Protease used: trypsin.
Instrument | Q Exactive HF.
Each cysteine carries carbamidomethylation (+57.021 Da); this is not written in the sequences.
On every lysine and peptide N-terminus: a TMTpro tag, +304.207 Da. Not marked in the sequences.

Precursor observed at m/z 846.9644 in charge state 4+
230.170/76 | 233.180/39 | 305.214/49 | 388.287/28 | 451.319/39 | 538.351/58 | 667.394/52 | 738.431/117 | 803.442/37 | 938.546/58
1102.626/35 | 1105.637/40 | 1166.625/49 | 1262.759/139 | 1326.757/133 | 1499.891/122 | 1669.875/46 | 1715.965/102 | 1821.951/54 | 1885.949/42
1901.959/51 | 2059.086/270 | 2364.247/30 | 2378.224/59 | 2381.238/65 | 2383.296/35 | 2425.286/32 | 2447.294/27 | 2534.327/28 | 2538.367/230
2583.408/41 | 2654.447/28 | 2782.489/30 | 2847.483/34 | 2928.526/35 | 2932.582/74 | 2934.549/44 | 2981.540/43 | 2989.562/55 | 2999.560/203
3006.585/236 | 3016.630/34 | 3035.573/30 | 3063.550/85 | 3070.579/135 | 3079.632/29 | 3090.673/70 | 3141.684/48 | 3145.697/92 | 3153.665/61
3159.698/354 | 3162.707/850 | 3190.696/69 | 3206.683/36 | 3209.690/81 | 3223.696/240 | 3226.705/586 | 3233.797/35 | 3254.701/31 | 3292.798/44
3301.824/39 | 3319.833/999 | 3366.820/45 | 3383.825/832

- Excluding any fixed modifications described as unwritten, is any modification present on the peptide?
  Yes. To report: oxidation on M1.

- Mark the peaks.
  305.214 → cleaved tag
451.319 → y1
538.351 → y2
667.394 → y3
738.431 → y4
938.546 → y6
1262.759 → b6-CH4SO
1326.757 → b6
1499.891 → y8
1669.875 → b9
1715.965 → y10
1821.951 → b11-CH4SO
1885.949 → b11
2059.086 → y13
2383.296 → b13-CH4SO
2447.294 → b13
2534.327 → b14
2583.408 → b15-CH4SO
2654.447 → b16-CH4SO
2847.483 → b17

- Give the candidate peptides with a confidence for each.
  #1 M[Oxidation]AEELKPMDTDKESIAESK (99%)

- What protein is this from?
  Protein O-GlcNAcase (Oga, Q8VIJ5), residues 492 to 510 (shared; other genes: 1).